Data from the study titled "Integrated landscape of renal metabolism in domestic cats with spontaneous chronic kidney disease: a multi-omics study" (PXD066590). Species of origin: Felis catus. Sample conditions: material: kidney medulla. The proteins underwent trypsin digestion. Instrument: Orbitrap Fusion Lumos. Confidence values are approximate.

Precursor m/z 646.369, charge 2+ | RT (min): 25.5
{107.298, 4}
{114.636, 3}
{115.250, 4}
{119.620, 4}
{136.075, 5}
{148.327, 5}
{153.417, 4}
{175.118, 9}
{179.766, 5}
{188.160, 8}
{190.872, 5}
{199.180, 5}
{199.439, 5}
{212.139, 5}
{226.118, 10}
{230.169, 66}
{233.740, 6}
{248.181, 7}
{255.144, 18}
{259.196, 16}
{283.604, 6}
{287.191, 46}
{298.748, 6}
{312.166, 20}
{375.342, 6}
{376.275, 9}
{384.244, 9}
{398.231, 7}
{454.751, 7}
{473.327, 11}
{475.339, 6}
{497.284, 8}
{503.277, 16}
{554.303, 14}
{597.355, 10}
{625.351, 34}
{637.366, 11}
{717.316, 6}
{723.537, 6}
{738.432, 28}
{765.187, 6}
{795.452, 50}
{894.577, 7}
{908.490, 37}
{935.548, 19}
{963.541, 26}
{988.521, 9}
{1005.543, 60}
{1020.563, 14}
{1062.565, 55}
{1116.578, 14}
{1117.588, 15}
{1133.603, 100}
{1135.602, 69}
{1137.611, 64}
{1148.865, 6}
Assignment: none found